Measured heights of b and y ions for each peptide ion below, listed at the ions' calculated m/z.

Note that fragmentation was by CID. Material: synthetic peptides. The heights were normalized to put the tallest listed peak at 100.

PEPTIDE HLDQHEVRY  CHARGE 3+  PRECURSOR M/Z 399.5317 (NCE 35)
182.081 3 y1
219.129 6 y3 2+
251.150 13 b2
316.151 23 b5 2+
338.182 10 y2
352.180 16 y5 2+
366.177 100 b3
380.672 28 b6 2+
416.209 24 y6 2+
430.206 1 b7 2+
437.251 32 y3
473.723 11 y7 2+
494.236 16 b4
508.257 1 b8 2+
530.265 19 y8 2+
566.293 42 y4
631.295 2 b5
703.352 2 y5
760.337 1 b6
831.411 1 y6

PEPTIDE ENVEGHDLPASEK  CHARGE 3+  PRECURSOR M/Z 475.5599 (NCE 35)
147.113 3 y1
182.097 1 y3 2+
244.093 5 b2
266.142 64 y5 2+
276.155 7 y2
322.684 3 y6 2+
333.646 3 b6 2+
343.161 7 b3
363.187 7 y3
380.198 1 y7 2+
391.159 4 b7 2+
434.225 15 y4
447.701 17 b8 2+
477.238 2 y9 2+
496.228 3 b9 2+
529.225 2 b5
531.277 100 y5
541.759 74 y10 2+
575.262 22 b11 2+
591.293 32 y11 2+
639.784 8 b12 2+
644.361 6 y6
648.315 20 y12 2+
666.284 2 b6
759.388 12 y7
781.311 1 b7
894.395 1 b8
953.469 1 y9
1082.511 1 y10

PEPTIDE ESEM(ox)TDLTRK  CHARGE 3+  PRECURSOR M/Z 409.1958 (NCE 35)
147.113 1 y1
152.111 1 y2 2+
202.634 3 y3 2+
217.082 1 b2
259.176 25 y4 2+
303.214 1 y2
316.690 21 y5 2+
346.124 1 b3
367.214 100 y6 2+
440.731 36 y7 2+
493.160 1 b4
505.253 18 y8 2+
517.346 1 y4
540.237 1 b9 2+
548.769 2 y9 2+
594.208 1 b5
632.373 1 y5
709.234 1 b6
733.420 1 y6
822.319 1 b7
880.456 1 y7